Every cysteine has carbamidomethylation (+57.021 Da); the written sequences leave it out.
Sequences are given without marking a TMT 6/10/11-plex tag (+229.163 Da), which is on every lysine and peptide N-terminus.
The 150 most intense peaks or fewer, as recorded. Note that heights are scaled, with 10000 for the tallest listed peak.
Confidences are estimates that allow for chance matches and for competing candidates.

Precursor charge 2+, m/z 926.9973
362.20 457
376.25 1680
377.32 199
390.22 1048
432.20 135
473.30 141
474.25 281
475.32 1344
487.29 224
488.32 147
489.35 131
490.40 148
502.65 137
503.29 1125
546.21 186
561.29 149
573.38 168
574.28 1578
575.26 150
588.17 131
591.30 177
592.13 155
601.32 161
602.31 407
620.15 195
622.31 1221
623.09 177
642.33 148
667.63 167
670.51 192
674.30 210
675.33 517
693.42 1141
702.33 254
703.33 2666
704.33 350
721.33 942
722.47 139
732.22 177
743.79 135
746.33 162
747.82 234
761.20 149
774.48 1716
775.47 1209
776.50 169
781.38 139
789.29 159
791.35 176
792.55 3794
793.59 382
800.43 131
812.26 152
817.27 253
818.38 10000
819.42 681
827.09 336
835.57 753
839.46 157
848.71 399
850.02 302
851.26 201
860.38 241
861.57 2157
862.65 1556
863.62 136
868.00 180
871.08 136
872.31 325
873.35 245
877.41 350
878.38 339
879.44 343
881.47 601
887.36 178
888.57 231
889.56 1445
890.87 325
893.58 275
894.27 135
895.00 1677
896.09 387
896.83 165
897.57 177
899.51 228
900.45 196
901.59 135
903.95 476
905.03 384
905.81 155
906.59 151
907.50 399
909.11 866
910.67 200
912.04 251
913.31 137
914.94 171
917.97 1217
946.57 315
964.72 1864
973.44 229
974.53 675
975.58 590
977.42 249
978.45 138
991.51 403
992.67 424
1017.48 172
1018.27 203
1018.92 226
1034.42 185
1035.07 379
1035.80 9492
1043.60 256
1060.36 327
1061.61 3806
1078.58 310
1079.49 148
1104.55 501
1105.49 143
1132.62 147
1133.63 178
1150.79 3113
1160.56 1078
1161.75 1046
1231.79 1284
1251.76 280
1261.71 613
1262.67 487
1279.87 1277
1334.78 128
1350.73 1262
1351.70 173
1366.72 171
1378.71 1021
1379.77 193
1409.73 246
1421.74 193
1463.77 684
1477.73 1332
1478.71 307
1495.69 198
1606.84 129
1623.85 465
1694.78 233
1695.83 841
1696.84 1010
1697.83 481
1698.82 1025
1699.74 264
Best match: CLAEN[+0.9840]AGDVAFVK 99%
Chemical formula: C76[13C]8H135N17[15N]2O25S; Calculated monoisotopic mass: 1851.9806 Da; Intensity explained: 60%; Backbone bonds with an ion: 12 of 12; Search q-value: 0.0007; Organism: Homo sapiens; Observed mass: 1851.980 Da
Annotation:
b5: 818.38
y8: 1035.80
b8: 1061.61
y5: 792.55
y9: 1150.79
b4: 703.33
y7: 964.72
y5-H2O: 774.48
y1: 376.25
b3: 574.28
y6-H2O or b6: 889.56
y2 or a2: 475.32
b12: 1477.73
y10: 1279.87
y11: 1350.73
y3: 622.31
precursor-H2O²⁺: 917.97
y4: 693.42
b2: 503.29
b9: 1160.56
b1: 390.22
b11: 1378.71
y12: 1463.77
b5+i: 819.42
y10-H2O: 1261.71
a1: 362.20
y6: 907.50
y5+i: 793.59
b4+i: 704.33
b12+i: 1478.71
b8-H2O: 1043.60
y1+i: 377.32
b11+i: 1379.77
y11+i: 1351.70
b3+i: 575.26

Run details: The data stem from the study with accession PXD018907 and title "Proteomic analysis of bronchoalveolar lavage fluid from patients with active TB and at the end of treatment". In terms of species, the sample is from Homo sapiens. The sample: material: bronchoalveolar lavage fluid supernatant; mixed groups: active TB pretreatment and end of treatment in one TMT set; extract: albumin and IgG depleted, C18 StageTip fractionated peptides; fraction: fraction 3. Proteolysis: trypsin. Peptides were fragmented with CID and the spectra were recorded on Orbitrap Fusion Lumos. Fragment masses are of low resolution, good to about 0.5 m/z.